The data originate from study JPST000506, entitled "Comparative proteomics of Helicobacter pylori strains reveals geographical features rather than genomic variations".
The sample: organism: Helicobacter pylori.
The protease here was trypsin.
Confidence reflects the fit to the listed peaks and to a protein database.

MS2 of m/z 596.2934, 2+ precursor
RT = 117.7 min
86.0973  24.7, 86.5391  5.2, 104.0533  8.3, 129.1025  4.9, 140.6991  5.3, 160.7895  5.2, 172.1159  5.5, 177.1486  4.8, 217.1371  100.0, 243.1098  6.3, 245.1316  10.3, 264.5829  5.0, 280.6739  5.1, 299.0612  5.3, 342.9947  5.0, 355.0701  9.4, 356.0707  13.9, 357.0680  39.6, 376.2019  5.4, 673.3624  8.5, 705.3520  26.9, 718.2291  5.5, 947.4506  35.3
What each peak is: imm. L/I at 86.0973, imm. M at 104.0533, a2 at 217.1371, int NQ at 243.1098, b2 at 245.1316, y6 at 705.3520, y8 at 947.4506
Interpretation: MINQSSELNR - tentative